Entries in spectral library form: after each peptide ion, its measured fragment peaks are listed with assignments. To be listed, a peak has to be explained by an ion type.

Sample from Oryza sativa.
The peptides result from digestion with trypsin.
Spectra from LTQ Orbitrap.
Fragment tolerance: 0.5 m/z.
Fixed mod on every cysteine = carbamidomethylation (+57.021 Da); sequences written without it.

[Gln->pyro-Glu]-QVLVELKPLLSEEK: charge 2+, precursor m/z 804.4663
258.1	13	y2-H2O
276.1	12	y2
296.1	4	a3
324.0	18	b3
395.3	18	a4
423.1	39	b4
424.2	7	b4 isotope
492.3	25	y4
529.1	6	y9^2
552.2	47	b5
553.3	7	b5 isotope
593.5	12	y10^2 or b11-H2O^2
605.4	19	y5
643.1	25	y11^2
665.2	12	b6
699.7	16	y12^2
718.4	7	y6
795.5	6	parent-H2O^2
815.4	35	y7
816.5	10	y7 isotope
925.6	10	y8-H2O
943.6	100	y8
944.6	34	y8 isotope
1038.6	10	y9-H2O
1056.5	99	y9
1057.6	42	y9 isotope
1167.6	18	y10-H2O
1168.7	10	y10-H2O isotope
1185.6	68	y10
1186.6	31	y10 isotope
1284.7	8	y11
1285.5	5	y11 isotope
1332.5	10	b12
1461.9	9	b13
Chance of being right: 99%

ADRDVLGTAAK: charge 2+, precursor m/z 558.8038
218.1	6	y2
441.2	11	b4-NH3
466.0	87	y9^2
549.7	100	parent-H2O^2
659.3	21	y7
670.4	17	b6
727.3	8	b7
828.3	18	b8
881.3	6	b9-H2O
899.3	27	b9
900.4	11	b9 isotope
942.5	6	a10
970.5	41	b10
971.5	19	b10 isotope
Chance of being right: 98%

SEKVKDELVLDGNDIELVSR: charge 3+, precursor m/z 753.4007
262.1	27	y2
444.3	19	b4
474.5	37	y4
514.9	32	b9^2
571.6	53	b10^2
603.4	100	y5
604.6	24	y5 isotope
615.8	14	y11^2
628.8	73	b11^2
657.5	13	b12^2
714.6	28	b13^2
716.6	51	y6
717.5	15	y6 isotope
771.8	18	b14^2
819.7	15	b15-H2O^2
828.6	38	b15^2
831.5	36	y7
929.5	26	b8
945.6	32	y8
946.6	14	y8 isotope
949.7	35	b17^2
990.2	17	b18-H2O^2
999.3	77	b18^2
1002.5	97	y9
1003.6	27	y9 isotope
1028.6	37	b9
1029.6	23	b9 isotope
1117.6	91	y10
1118.5	45	y10 isotope
1141.6	20	b10
1142.6	12	b10 isotope
1230.7	38	y11
1231.7	15	y11 isotope
Chance of being right: 99%